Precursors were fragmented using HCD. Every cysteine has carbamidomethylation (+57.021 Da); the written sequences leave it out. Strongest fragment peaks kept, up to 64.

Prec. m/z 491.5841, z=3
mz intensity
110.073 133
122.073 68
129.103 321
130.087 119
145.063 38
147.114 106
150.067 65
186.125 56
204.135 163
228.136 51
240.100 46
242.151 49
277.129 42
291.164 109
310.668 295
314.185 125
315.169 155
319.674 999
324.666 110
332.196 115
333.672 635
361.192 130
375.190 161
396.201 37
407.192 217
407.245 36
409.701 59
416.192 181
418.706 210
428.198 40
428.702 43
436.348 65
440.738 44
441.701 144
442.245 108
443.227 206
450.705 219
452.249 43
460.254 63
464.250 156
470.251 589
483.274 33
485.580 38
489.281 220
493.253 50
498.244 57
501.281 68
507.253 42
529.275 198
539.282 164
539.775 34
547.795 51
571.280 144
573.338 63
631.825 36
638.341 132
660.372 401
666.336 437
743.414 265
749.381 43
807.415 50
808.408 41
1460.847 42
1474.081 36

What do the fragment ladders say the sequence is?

Precursor neutral mass is 1471.730 Da (m/z 491.5841, charge state 3+).

Here is the y series, read from the C-terminus and starting from water plus a proton (19.018):
y1 147.114: +128.096 = K
y2 204.135: +57.021 = G
y3 332.196: +128.061 = Q
y4 460.254: +128.058 = Q
y5 573.338: +113.084 = L/I
y6 660.372: +87.034 = S
y7 807.415: +147.043 = M(+15.99)
The last y ion falls 665.32 short of MH+, which corresponds to residues left unassigned

b ladder, read from the N-terminal end, beginning with a proton (1.007):
b2 145.063: +144.056 = tentatively G + S, order unknown
b4 416.192: +271.129 = tentatively D + R, order unknown
b5 529.275: +113.083 = L/I
b6 666.336: +137.061 = H

Reading, N- to C-terminus: [gap 144.056][gap 271.129]LHM(+15.99)SLQQGK (unresolved stretches are given as masses). Each L may be isoleucine.

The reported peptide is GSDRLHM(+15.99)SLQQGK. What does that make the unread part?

The gap of 144.056 is GS, calculated 144.053.
The gap of 271.129 is DR, calculated 271.128.
Its calculated mass is 1471.720 Da, and the precursor gives 1471.730.

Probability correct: 99%
Explained peaks: 110.073 (imm(H)), 129.103 (y1-H2O+), 130.087 (y1-NH3+), 145.063 (b2+), 147.114 (y1+), 186.125 (y2-H2O+), 204.135 (y2+), 242.151 (internal LQ), 314.185 (y3-H2O+), 315.169 (y3-NH3+), 324.666 (b6-H2O++), 332.196 (y3+), 333.672 (b6++), 407.192 (b7++), 416.192 (b4+), 441.701 (b8-H2O++), 442.245 (y4-H2O+), 443.227 (y4-NH3+), 450.705 (b8++), 460.254 (y4+), 470.251 (parent-CH4SO+++), 485.580 (parent-H2O+++), 498.244 (b9-H2O++), 501.281 (a5+), 507.253 (b9++), 529.275 (b5+), 571.280 (b10++), 573.338 (y5+), 638.341 (a6+), 660.372 (y6+), 666.336 (b6+), 743.414 (y7-CH4SO+), 807.415 (y7+)